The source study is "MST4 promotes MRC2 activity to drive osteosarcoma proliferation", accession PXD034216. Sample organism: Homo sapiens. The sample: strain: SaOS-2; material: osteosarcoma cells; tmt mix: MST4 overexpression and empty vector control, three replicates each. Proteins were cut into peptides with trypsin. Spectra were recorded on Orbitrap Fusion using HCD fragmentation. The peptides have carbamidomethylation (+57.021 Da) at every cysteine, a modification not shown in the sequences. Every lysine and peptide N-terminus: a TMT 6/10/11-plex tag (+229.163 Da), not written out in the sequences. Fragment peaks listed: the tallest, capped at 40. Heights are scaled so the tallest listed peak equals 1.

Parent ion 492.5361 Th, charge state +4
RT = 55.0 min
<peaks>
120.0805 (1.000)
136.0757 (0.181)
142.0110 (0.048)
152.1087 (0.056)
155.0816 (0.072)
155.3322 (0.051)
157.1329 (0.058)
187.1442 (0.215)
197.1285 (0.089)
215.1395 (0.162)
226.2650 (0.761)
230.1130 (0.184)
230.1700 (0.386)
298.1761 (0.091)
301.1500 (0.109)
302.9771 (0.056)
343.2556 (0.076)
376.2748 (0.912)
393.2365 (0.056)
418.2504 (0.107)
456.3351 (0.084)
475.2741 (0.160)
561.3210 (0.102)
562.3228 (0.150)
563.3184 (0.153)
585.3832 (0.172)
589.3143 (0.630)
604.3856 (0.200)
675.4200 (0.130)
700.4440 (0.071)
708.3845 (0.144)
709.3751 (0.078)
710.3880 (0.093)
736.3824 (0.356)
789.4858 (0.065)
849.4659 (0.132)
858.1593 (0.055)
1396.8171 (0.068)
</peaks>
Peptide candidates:
- STGNFLTLTQAIDK	99%
PTMs: only the fixed ones
Monoisotopic mass: 1966.1141 Da
Error: +0.6 ppm
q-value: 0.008
Protein match: Leucine--tRNA ligase, cytoplasmic (LARS1, Q9P2J5)
Location: 720-733
Organism: Homo sapiens
Precursor neutral mass: 1966.115 Da
Residues whose order the peaks leave open: S1-T2, T7-Q10, I12-D13
Ion assignments:
<peaks>
120.0805 (1.000) (immonium F)
136.0757 (0.181) (?)
142.0110 (0.048) (?)
152.1087 (0.056) (?)
155.0816 (0.072) (?)
155.3322 (0.051) (?)
157.1329 (0.058) (?)
187.1442 (0.215) (internal-LT-CO)
197.1285 (0.089) (internal-LT-H2O)
215.1395 (0.162) (internal-LT)
226.2650 (0.761) (?)
230.1130 (0.184) (internal-TQ)
230.1700 (0.386) (tag ion)
298.1761 (0.091) (?)
301.1500 (0.109) (internal-TQA)
302.9771 (0.056) (?)
343.2556 (0.076) (?)
376.2748 (0.912) (y1)
393.2365 (0.056) (y5-H2O++)
418.2504 (0.107) (b2)
456.3351 (0.084) (?)
475.2741 (0.160) (b3)
561.3210 (0.102) (a4)
562.3228 (0.150) (?)
563.3184 (0.153) (?)
585.3832 (0.172) (?)
589.3143 (0.630) (b4)
604.3856 (0.200) (y3)
675.4200 (0.130) (y4)
700.4440 (0.071) (?)
708.3845 (0.144) (a5)
709.3751 (0.078) (?)
710.3880 (0.093) (?)
736.3824 (0.356) (b5)
789.4858 (0.065) (?)
849.4659 (0.132) (b6)
858.1593 (0.055) (?)
1396.8171 (0.068) (?)
</peaks>